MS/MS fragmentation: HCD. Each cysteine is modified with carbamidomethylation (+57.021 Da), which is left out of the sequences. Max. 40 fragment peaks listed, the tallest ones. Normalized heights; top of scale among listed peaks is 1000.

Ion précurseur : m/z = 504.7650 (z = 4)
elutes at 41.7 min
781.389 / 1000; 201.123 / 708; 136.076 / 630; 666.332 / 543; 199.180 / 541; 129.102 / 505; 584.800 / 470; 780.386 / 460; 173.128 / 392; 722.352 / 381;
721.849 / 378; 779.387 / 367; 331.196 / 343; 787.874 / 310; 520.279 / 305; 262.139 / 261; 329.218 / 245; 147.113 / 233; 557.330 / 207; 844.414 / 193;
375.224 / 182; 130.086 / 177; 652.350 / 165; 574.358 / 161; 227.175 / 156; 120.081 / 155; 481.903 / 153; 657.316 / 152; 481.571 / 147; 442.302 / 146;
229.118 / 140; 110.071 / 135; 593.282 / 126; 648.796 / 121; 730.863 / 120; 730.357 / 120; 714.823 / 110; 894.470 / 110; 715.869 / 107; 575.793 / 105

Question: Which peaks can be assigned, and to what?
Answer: {"110.07": "Imm-H", "129.10": "y1-18", "130.09": "y1-17", "136.08": "Imm-Y", "147.11": "y1", "173.13": "int SI-28", "199.18": "int II-28", "201.12": "int SI", "227.18": "int II", "229.12": "int ID", "262.14": "y2", "329.22": "b3", "375.22": "y3", "442.30": "b4", "520.28": "y8(2+)", "557.33": "b5", "575.79": "y9-18(2+)", "584.80": "y9(2+)", "666.33": "y10(2+)", "721.85": "y11-17(2+)", "722.35": "y11-17(2+) M+1", "730.36": "y11(2+)", "730.86": "y11(2+) M+1", "787.87": "y12(2+)", "844.41": "y13(2+)"}

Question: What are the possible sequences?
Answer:
  KSIIDQYELREEHLDK: 99%

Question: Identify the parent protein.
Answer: Beta-taxilin (TXLNB, Q8N3L3), residues 283 to 298.